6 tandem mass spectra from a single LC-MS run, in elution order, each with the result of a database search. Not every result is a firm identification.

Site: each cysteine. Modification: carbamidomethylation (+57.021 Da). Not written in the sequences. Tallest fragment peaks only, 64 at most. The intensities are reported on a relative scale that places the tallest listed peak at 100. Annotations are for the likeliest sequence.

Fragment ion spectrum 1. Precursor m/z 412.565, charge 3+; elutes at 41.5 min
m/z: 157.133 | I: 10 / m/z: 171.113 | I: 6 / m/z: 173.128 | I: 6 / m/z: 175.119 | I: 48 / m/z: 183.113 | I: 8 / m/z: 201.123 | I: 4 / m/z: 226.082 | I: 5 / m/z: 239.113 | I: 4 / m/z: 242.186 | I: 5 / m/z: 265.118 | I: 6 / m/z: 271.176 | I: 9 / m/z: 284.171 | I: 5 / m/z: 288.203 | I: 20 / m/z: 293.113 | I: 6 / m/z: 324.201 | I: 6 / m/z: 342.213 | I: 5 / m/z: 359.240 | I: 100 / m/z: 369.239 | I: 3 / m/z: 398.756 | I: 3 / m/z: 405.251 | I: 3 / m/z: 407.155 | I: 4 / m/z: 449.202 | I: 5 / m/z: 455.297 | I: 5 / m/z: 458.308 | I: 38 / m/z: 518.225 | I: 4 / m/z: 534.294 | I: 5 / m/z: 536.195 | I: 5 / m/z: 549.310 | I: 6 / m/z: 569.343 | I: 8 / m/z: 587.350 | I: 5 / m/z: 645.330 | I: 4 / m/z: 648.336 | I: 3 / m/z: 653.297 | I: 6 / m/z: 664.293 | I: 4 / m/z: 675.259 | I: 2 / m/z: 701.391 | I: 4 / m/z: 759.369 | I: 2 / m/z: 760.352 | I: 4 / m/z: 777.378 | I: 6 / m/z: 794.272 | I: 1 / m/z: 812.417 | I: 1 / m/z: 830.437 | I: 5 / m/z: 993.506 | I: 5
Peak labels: -
Assignment: no reliable match
Observed mass: 1234.673 Da

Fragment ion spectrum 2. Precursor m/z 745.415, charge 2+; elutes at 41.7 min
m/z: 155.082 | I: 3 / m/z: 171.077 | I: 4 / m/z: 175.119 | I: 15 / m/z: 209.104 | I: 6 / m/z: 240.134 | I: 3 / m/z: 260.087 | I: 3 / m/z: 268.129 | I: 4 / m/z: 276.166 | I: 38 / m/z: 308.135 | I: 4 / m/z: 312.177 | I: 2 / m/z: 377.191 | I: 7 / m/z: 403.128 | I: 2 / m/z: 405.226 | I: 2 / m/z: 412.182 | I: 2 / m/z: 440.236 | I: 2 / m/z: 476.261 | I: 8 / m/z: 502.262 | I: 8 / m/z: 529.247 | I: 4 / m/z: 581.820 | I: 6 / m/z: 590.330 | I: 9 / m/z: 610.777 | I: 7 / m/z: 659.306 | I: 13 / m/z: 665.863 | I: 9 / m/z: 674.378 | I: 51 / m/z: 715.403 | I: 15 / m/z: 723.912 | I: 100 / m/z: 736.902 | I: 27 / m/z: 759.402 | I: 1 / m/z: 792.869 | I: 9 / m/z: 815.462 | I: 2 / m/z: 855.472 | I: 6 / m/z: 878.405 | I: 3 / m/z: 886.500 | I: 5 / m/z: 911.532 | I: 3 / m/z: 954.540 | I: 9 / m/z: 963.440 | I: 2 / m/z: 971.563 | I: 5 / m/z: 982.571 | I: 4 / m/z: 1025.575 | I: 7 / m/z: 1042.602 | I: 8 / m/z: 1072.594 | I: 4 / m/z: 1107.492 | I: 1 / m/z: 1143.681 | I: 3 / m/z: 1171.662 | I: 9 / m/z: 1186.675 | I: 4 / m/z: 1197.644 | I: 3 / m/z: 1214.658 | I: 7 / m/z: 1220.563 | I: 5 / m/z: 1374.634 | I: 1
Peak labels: -
Assignment: unidentified
Observed mass: 1488.815 Da

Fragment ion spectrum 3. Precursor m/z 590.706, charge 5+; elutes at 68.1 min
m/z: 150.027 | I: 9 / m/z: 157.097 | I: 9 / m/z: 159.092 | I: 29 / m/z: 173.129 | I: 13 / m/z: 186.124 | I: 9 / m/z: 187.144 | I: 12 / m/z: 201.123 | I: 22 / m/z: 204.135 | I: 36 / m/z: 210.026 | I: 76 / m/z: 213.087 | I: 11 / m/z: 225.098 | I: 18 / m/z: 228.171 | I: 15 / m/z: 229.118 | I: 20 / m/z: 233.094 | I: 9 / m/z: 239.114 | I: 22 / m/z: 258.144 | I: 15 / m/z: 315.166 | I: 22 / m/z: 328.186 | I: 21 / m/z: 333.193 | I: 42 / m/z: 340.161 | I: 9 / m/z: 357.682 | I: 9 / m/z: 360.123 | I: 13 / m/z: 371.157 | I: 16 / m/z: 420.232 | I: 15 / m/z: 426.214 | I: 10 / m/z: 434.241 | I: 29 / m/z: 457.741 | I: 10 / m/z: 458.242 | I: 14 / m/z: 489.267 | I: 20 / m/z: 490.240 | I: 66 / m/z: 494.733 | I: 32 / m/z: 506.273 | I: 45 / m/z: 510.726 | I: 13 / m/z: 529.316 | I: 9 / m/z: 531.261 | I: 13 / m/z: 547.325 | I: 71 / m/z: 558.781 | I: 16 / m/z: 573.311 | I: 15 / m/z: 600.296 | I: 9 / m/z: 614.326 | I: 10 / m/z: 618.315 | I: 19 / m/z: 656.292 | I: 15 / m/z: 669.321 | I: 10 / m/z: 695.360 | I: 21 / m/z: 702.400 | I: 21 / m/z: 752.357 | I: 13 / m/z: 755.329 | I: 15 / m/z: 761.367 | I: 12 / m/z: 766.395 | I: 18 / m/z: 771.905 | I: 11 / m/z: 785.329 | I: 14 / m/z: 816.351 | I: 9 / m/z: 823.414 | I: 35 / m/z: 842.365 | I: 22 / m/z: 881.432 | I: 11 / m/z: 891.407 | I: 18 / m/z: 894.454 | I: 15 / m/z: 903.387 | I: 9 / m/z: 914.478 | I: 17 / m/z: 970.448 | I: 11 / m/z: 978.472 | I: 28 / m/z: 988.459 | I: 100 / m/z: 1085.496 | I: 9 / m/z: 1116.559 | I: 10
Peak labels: -
Assignment: unidentified
Observed mass: 2948.494 Da

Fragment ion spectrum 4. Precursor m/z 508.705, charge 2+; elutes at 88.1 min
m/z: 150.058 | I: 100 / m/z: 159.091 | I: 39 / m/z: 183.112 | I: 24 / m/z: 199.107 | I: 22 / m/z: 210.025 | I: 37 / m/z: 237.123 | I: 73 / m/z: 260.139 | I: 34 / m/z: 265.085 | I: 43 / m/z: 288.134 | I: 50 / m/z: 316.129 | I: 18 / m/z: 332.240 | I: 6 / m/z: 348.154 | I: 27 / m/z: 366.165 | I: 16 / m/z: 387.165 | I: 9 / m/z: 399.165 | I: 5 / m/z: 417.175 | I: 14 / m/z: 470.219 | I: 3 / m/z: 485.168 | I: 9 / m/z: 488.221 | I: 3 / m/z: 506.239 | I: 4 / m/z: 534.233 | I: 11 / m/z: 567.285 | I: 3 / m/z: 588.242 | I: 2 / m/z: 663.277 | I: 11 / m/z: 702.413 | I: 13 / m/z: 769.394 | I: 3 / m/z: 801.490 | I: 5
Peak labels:
150.058,y_1
159.091,W immonium
237.123,a_2
260.139,int(TW-CO)
265.085,y_2
288.134,int(TW)
316.129,int(WE)
348.154,b_3-H2O
366.165,b_3
387.165,int(WEA)
399.165,int(TWE-H2O)
417.175,int(TWE)
534.233,b_4-H2O
663.277,b_5-H2O
Assignment: TYTWEADM (prob. 0.50) / another sequence or form (prob. 0.50)
Observed mass: 1015.395 Da

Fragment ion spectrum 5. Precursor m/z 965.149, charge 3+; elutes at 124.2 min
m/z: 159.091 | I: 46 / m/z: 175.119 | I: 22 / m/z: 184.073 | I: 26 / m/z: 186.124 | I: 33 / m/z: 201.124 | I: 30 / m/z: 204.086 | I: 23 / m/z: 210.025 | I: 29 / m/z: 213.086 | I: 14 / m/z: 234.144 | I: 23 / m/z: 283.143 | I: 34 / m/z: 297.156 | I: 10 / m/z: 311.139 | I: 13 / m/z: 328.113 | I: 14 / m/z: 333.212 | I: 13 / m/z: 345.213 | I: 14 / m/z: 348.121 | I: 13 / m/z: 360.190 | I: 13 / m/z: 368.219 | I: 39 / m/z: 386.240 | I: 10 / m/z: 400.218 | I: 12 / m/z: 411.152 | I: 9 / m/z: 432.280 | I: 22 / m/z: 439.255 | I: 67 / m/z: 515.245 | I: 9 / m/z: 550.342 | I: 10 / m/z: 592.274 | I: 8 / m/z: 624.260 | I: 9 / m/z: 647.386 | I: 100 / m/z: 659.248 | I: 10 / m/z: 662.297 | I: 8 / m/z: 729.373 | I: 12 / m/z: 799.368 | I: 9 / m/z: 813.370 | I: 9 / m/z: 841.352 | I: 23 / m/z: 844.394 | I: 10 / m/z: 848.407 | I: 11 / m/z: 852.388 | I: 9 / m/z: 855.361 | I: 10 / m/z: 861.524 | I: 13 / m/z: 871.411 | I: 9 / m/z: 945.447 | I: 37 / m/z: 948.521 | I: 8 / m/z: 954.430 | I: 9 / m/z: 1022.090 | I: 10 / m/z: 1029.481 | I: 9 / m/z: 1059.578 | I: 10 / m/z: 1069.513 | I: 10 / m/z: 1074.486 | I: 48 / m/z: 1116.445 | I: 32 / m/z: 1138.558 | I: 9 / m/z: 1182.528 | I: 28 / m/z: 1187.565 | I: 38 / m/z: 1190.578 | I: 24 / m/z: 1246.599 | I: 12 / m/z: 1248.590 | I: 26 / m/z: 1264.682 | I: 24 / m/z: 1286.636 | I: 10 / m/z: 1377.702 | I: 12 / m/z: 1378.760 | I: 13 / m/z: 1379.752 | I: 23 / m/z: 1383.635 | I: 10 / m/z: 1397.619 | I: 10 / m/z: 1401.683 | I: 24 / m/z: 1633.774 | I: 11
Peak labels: -
Assignment: none found
Observed mass: 2892.425 Da

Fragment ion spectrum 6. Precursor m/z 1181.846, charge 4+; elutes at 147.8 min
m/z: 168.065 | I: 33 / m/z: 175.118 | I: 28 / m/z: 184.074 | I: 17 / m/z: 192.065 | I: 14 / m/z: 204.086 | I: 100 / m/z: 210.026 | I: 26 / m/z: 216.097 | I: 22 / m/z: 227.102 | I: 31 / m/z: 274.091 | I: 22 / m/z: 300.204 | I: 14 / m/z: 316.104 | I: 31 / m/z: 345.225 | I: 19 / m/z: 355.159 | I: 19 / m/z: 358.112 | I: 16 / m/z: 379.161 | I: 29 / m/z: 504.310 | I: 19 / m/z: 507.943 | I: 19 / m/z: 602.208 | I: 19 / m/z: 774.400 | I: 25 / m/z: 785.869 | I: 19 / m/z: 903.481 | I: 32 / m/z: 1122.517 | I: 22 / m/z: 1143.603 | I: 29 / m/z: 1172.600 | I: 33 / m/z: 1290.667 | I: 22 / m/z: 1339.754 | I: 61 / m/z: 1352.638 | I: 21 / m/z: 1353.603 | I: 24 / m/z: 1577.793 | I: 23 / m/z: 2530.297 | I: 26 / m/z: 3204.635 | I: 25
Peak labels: -
Assignment: no reliable match
Observed mass: 4723.355 Da

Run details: Species sampled: Salmo salar. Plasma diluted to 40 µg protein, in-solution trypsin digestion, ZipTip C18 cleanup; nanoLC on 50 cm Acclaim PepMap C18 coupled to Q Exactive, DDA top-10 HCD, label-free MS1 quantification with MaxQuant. Recorded for this sample: material: blood plasma. The enzyme used for digestion was trypsin. Analysis was carried out on Q Exactive.